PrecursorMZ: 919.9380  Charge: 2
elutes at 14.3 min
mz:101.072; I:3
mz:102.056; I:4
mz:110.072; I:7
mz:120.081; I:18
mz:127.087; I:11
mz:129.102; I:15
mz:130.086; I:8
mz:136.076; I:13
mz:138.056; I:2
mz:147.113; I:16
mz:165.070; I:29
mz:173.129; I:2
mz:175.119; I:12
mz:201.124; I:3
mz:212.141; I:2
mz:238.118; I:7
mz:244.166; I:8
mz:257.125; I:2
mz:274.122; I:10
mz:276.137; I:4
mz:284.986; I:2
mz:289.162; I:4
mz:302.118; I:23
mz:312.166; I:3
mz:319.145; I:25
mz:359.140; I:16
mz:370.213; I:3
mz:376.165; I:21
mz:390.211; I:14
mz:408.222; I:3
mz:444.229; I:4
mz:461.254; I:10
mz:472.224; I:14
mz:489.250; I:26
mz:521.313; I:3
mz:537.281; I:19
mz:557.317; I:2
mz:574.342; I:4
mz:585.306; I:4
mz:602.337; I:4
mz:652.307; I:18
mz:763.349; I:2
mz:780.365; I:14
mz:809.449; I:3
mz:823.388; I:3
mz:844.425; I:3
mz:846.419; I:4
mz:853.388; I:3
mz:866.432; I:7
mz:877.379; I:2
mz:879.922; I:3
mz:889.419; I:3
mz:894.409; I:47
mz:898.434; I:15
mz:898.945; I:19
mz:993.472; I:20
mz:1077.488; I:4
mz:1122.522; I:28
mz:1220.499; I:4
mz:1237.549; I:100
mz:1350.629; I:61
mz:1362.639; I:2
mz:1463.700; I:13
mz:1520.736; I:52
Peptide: [Carbamyl]-M[Oxidation]KGLIDEVNQDFTNR
Conf.: 95%
Other candidates: none
Modifications: carbamylation on the N-terminus and oxidation on M1
Molecular formula: C76H123N23O28S
Calculated mass: 1837.8629 Da
Mass error: -0.8 ppm
Explained intensity: 72%
Cleavages seen: 13 of 14
Protein match: Fibrinogen alpha chain (FGA, P02671)
Measured neutral mass: 1837.861 Da
Residues whose order the peaks leave open: M1-K2
Annotation:
mz,ion
101.072,imm Q
102.056,imm E
120.081,imm F
175.119,y1
289.162,y2
302.118,b2-NH3
312.166,b3-CH4SO
319.145,b2
359.140,b3-NH3
376.165,b3
390.211,y3
461.254,a4
472.224,b4-NH3
489.250,b4
537.281,y4
574.342,a5
585.306,b5-NH3
602.337,b5
652.307,y5
780.365,y6
877.379,y7-NH3
894.409,y7
993.472,y8
1122.522,y9
1237.549,y10
1350.629,y11
1463.700,y12
1520.736,y13

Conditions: Species sampled: Homo sapiens. Protease for the digest: trypsin. Fragmented by HCD.